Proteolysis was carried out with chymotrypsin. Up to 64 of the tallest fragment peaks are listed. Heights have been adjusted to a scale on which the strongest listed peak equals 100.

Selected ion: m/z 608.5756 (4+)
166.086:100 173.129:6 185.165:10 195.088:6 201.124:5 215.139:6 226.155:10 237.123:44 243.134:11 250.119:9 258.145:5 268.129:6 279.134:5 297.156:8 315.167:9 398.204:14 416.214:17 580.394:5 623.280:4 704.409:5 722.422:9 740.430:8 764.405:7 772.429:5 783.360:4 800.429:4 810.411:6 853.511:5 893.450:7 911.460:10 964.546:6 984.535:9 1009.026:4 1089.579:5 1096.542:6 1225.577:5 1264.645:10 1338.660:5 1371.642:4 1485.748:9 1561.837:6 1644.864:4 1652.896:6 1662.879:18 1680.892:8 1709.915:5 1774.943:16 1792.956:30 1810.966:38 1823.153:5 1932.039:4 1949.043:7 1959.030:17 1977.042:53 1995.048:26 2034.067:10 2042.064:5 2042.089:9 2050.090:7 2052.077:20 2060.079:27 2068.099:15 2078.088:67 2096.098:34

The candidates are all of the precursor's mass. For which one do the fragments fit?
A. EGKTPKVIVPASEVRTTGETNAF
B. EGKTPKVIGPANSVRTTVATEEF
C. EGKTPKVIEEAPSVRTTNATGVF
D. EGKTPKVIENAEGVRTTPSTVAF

D, peptide EGKTPKVIENAEGVRTTPSTVAF.

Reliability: confident, 99%
Assigned peaks:
166.086  y1
237.123  y2
1264.645  y12
315.167  b3
416.214  b4
740.430  b7
853.511  b8
1709.915  b16
1810.966  b17
1995.048  b19
2096.098  b20
297.156  b3-H2O
398.204  b4-H2O
722.422  b7-H2O
964.546  b9-H2O
1792.956  b17-H2O
1977.042  b19-H2O
2078.088  b20-H2O
1089.579  b21-NH3^2+
2068.099  a20
173.129  TV-CO internal
201.124  TV internal
215.139  IE-CO internal
226.155  PK internal
243.134  IE internal